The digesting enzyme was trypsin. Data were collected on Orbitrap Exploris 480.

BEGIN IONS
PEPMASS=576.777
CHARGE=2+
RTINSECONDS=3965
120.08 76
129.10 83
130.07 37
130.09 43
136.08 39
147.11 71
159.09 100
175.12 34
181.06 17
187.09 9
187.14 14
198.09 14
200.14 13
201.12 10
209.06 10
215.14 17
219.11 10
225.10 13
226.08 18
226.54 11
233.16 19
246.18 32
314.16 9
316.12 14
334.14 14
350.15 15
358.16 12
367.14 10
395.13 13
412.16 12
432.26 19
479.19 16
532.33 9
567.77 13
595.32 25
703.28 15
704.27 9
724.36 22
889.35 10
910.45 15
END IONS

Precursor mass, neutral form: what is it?
1151.539 Da, which is the difference m/z − 1.00728 multiplied by 2.

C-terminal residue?
K, lysine.

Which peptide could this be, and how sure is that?
QNWEYWVK
Probability correct: 0.99

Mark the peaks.
129.10 → y1-H2O
130.09 → y1-NH3
136.08 → immonium Y
147.11 → y1
159.09 → immonium W
225.10 → b2-H2O
226.08 → b2-NH3
246.18 → y2
350.15 → internal-YW
412.16 → b3-NH3
432.26 → y3
479.19 → internal-WEY
567.77 → precursor-H2O^2+
595.32 → y4
703.28 → b5-H2O
704.27 → b5-NH3
724.36 → y5
910.45 → y6